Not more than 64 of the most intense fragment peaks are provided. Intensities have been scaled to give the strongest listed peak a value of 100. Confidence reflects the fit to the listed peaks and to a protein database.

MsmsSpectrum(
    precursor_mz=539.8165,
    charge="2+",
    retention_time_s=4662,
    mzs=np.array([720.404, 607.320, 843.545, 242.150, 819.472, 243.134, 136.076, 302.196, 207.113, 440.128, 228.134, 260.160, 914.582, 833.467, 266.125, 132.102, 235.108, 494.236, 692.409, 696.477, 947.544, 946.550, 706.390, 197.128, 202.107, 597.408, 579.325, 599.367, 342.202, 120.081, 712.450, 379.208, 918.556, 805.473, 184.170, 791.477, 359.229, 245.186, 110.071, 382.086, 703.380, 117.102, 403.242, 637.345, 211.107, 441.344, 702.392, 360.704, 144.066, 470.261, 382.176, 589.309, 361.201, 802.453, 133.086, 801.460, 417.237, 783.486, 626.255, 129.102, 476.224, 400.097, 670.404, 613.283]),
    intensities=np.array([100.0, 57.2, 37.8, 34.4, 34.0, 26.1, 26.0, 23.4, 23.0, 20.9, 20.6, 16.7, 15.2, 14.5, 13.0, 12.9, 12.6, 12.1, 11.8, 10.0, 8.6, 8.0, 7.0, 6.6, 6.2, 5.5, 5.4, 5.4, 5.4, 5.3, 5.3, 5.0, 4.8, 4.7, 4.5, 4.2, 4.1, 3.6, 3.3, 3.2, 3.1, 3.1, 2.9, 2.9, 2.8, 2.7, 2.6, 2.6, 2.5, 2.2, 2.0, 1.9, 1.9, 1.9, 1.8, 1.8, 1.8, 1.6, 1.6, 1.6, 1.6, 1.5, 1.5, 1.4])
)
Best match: IENLIHVQI (prob. 65%) or IENLHIVQI (prob. 30%)
Observed mass: 1077.618 Da
Peak assignments (best match): 110.071: imm H; 132.102: y1; 242.150: y2-H2O; 243.134: b2; 260.160: y2; 342.202: y3-NH3; 359.229: y3; 360.704: b6 2+; 470.261: b4; 692.409: a6; 702.392: b6-H2O; 703.380: b6-NH3; 720.404: b6; 791.477: a7; 801.460: b7-H2O; 802.453: b7-NH3; 819.472: b7
Probably mixed in: YAFVRPVIL [z=2] - 235.108: b2; 245.186: y2; 382.176: b3; 597.408: y5; 637.345: b5; 696.477: y6; 833.467: b7; 843.545: y7; 914.582: y8; 946.550: b8

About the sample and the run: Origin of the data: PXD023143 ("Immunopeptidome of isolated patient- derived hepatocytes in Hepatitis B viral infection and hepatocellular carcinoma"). The sample analysed here came from Homo sapiens. Conditions of this sample: extract: HLA-I bound peptides (immunoprecipitation). Sample preparation did not include digestion with a protease. Instrument: Orbitrap Fusion Lumos; fragmentation: HCD.